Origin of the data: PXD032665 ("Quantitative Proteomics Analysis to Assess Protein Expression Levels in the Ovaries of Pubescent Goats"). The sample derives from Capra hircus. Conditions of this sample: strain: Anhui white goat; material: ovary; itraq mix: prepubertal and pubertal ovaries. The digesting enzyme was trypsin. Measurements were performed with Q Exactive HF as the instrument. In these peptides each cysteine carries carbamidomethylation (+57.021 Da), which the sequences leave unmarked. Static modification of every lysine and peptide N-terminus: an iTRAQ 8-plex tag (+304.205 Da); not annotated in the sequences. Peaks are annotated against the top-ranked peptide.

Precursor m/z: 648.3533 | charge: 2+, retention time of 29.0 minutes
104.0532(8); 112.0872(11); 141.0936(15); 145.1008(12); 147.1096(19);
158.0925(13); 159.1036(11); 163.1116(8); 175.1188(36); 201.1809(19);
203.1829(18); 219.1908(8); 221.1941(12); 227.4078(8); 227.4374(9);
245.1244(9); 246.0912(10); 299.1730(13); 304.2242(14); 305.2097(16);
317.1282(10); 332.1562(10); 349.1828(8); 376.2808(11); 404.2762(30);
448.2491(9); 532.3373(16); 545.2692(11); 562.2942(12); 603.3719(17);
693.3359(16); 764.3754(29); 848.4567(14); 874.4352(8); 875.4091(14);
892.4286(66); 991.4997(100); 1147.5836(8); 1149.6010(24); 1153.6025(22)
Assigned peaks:
175.1188 y1
349.1828 y3
448.2491 y4
562.2942 y5
693.3359 y6
764.3754 y7
892.4286 y8
404.2762 b1
532.3373 b2
603.3719 b3
848.4567 b5
158.0925 y1-NH3
245.1244 y2-NH3
332.1562 y3-NH3
545.2692 y5-NH3
875.4091 y8-NH3
376.2808 a1
246.0912 int. MN
317.1282 int. AMN
104.0532 imm(M)
112.0872 imm(R-NH3)
305.2097 tag ion
Top candidate: VQAMNVSSR
Probability: 99%
Could also be: nothing close
Elemental formula: C46[13C]7H94N17[15N]O17S; Explained intensity: 53%; Bond coverage: 7 of 8; From protein: EF-hand domain family member D2 (EFHD2, A0A452EMK0); Position in protein: 198-206; Organism: Capra hircus; Precursor neutral mass: 1294.692 Da